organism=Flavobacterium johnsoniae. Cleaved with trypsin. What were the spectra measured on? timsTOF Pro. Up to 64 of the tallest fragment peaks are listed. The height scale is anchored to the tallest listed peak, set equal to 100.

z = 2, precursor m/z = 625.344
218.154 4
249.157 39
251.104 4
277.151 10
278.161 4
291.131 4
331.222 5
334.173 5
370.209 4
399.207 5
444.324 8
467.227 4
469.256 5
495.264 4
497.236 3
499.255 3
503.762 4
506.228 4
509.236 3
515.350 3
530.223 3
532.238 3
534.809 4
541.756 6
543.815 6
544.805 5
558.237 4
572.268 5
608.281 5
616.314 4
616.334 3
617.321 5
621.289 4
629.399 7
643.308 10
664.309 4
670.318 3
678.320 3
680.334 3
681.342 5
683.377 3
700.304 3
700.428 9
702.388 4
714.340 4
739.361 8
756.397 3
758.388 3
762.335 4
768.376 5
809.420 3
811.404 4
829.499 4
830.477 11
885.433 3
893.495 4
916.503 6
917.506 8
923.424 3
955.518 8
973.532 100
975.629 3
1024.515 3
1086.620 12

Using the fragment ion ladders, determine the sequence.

At charge 2+, a precursor m/z of 625.344 gives a neutral mass of 1248.673 Da.

Stepping through the y ions from the C-terminus, beginning from water plus a proton (19.018):
y2 218.154: +199.136 = perhaps A + K (order unknown)
y4 444.324: +226.170 = maybe L/I + L/I
y5 515.350: +71.026 = A
y6 629.399: +114.049 = N
y7 700.428: +71.029 = A
y9 916.503: +216.075 = perhaps D + T, or E + S (order unknown)
y10 973.532: +57.029 = G
y11 1086.620: +113.088 = L/I
From: last y ion; to: whole peptide (MH+); difference: 163.06 = Y

From a start of one proton (1.007), the b ions read from the N-terminal end:
b2 277.151: +276.144 = perhaps L/I + Y (order unknown)
b3 334.173: +57.022 = G
b 621.289: +287.116 = perhaps T + W (order unknown)

That gives YLG[216.075]ANA[226.170][199.136]; these steps do not settle the rest. L = Leu or Ile.

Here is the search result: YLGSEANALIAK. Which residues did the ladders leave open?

SE accounts for the 216.075 gap (calc. 216.075).
LI accounts for the 226.170 gap (calc. 226.168).
AK accounts for the 199.136 gap (calc. 199.132).
The whole peptide comes to 1248.671 Da, against 1248.673 measured.

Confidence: confident, 99%
Annotated peaks: {"y2": 218.154, "a2": 249.157, "b2": 277.151, "b3": 334.173, "int(ANAL)": 370.209, "y4": 444.324, "y5": 515.350, "b5-H2O": 532.238, "y11-H2O 2+": 534.809, "y11 2+": 543.815, "p-H2O 2+": 616.334, "b6": 621.289, "y6": 629.399, "y7": 700.428, "y9": 916.503, "y10-H2O": 955.518, "y10": 973.532, "y11": 1086.620}